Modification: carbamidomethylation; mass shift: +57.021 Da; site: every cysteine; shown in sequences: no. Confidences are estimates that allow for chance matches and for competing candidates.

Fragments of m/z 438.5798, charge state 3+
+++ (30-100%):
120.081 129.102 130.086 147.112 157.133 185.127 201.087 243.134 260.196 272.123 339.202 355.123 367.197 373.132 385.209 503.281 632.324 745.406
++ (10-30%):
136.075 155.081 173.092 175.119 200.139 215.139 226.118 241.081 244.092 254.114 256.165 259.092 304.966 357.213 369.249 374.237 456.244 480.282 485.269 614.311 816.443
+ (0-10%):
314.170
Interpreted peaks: y1 at 147.112, y2 at 260.196, y3 at 374.237, y4 at 503.281, y5 at 632.324, y6 at 745.406, y7 at 816.443, b2 at 201.087, b3 at 272.123, b4 at 385.209, y1-H2O at 129.102, y1-NH3 at 130.086, y3-NH3 at 357.213, y4-H2O at 485.269, y5-H2O at 614.311, b3-H2O at 254.114, b4-H2O at 367.197, b5-H2O at 480.282, a2 at 173.092, AL-CO internal at 157.133, AL internal at 185.127, LE-CO internal at 215.139, EE-H2O internal at 241.081, LE internal at 243.134, EN internal at 244.092, AAL internal at 256.165, EE internal at 259.092, ALE internal at 314.170, EEN-H2O internal at 355.123, AALL internal at 369.249, EEN internal at 373.132
Call: EAALLALEENIK
Assignment confidence: 99%
Competing matches: -
Modified residues: none
Molecular formula: C58H100N14O20
Calculated mass: 1312.7238 Da
Explained intensity: 82%
Source protein: ATPase family gene 2 protein homolog A (Afg2a, Q3UMC0)
Protein's organism: Mus musculus
Neutral mass: 1312.718 Da

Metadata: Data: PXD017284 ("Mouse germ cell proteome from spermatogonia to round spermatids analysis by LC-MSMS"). The specimen is from Mus musculus. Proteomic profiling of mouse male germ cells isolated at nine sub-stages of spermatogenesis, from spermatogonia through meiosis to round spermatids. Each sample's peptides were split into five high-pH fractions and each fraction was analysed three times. The sample: material: male germ cells; fraction: fraction 1. The enzyme used for digestion was trypsin. Instrument and fragmentation method: Q Exactive HF, HCD.